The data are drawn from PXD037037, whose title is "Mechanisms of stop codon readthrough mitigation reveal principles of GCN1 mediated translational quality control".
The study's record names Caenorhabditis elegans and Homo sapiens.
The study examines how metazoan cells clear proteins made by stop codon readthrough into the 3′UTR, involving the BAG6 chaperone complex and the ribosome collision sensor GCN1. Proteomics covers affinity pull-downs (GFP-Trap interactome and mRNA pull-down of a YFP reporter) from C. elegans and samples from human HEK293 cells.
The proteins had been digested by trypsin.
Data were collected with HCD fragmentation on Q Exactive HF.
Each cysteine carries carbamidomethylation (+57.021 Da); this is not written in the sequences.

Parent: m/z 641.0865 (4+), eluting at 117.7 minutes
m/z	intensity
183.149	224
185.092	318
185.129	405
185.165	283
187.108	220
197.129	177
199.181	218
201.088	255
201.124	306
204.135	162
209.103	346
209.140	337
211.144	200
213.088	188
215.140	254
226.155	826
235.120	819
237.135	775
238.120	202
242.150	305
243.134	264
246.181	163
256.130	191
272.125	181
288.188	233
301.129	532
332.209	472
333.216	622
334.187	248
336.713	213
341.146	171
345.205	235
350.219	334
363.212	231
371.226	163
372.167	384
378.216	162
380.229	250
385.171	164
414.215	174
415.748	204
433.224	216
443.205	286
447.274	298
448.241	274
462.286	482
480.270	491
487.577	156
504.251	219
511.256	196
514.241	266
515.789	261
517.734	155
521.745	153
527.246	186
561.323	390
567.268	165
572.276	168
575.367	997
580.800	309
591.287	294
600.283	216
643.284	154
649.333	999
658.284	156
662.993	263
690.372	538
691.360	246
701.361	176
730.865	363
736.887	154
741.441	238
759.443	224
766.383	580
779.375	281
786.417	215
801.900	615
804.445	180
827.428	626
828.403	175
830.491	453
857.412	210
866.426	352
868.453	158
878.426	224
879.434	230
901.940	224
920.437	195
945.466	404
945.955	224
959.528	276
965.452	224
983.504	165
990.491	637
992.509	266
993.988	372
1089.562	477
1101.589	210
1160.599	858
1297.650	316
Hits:
1. KPHVLPSAEAAYHAVYHELDSVK: confident
Mods: none | Precursor mass error: +3.7 ppm | Matched intensity: 76% | Bond coverage: 20 of 22 | From protein: DUF1176 domain-containing protein (CELE_K08C9.2, Q9XUT6) | Residues: 30-52 | Organism: Caenorhabditis elegans
Annotation:
183.15 → int(LP-CO)
185.09 → int(PS)
187.11 → int(SV)
201.09 → int(AE)
209.10 → int(HA)
209.14 → int(HV-CO)
211.14 → int(LP)
215.14 → int(EL-CO)
226.16 → b(2)
235.12 → int(PH)
237.14 → int(HV)
238.12 → int(PSA-H2O)
243.13 → int(EL)
246.18 → y(2)
256.13 → int(PSA)
272.13 → int(AEA)
288.19 → b(5)++
301.13 → int(YH)
333.22 → y(3)
334.19 → int(PHV)
336.71 → b(6)++
345.21 → b(3)-H2O
350.22 → int(HVL)
363.21 → b(3)
371.23 → b(7)-H2O++
372.17 → int(AYH)
380.23 → b(7)++
385.17 → int(PSAE)
414.22 → y(7)++
415.75 → b(8)++
433.22 → y(11)+++
443.21 → int(AAYH)
447.27 → int(PHVL)
448.24 → y(4)
462.29 → b(4)
480.27 → b(9)++
487.58 → y(12)+++
511.26 → y(13)+++
515.79 → b(10)++
527.25 → int(PSAEAA)
561.32 → y(5)
575.37 → b(5)
580.80 → y(10)++
649.33 → y(11)++
662.99 → y(18)+++
690.37 → y(6)
701.36 → b(13)++
730.87 → y(12)++
736.89 → b(14)++
741.44 → b(7)-H2O
759.44 → b(7)
766.38 → y(13)++
786.42 → b(15)++
801.90 → y(14)++
827.43 → y(7)
830.49 → b(8)
857.41 → y(15)-H2O++
866.43 → y(15)++
901.94 → y(16)++
945.47 → y(17)++
959.53 → b(9)
990.49 → y(8)
993.99 → y(18)++
1089.56 → y(9)
1101.59 → b(11)
1160.60 → y(10)
1297.65 → y(11)